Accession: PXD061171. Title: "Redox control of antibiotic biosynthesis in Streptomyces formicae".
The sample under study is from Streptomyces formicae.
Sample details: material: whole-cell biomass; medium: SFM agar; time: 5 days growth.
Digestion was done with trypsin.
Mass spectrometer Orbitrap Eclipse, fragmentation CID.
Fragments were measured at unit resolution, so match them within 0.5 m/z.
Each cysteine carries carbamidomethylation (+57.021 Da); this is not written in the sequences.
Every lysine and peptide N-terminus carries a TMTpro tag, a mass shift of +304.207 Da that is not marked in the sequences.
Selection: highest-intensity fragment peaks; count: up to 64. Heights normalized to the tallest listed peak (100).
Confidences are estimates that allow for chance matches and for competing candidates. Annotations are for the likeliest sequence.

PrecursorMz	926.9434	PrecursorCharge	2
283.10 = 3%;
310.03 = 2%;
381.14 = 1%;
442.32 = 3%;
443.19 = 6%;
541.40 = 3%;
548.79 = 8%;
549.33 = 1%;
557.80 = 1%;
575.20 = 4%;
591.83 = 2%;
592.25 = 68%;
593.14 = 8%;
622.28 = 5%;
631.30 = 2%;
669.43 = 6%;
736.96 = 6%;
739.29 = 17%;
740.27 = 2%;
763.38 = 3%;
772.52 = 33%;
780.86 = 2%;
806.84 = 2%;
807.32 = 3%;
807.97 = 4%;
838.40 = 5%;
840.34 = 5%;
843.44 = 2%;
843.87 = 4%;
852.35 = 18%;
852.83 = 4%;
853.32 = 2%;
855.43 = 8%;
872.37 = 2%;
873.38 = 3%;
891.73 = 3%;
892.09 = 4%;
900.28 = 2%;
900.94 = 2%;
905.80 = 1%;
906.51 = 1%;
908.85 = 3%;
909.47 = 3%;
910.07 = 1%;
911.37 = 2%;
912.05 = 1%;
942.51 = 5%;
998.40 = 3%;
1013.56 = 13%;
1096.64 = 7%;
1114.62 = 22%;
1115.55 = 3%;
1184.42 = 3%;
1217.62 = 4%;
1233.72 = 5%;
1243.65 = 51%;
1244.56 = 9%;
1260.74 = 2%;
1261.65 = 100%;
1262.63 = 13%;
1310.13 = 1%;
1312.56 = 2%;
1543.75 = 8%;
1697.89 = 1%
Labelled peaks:
ion	m/z
y3	381.14
b1	442.32
b2	541.40
b7-H2O++	548.79
y5-NH3	575.20
y5	592.25
y5 iso1	593.14
b3	669.43
b10++	736.96
y6	739.29
y6 iso1	740.27
b11++	772.52
b4-NH3	838.40
y7	840.34
b12++	852.35
b4	855.43
y8	911.37
b5	942.51
y9	998.40
b6	1013.56
b7-H2O	1096.64
b7	1114.62
b7 iso1	1115.55
y10	1184.42
a8	1233.72
b8-H2O	1243.65
b8-H2O iso1	1244.56
b8	1261.65
b8 iso1	1262.63
y11	1312.56
b11	1543.75
Sequence: HVQWSATFPNACM - 99%
Calculated monoisotopic mass: 1851.8721 Da | Bonds covered: 11 of 12 | Protein: Probable subtilase-type protease inhibitor (sti, A0A291Q0S2) | Protein positions: 121-133 | Protein's organism: Streptomyces formicae | Neutral mass: 1851.872 Da | Termini: one end was not made by the enzyme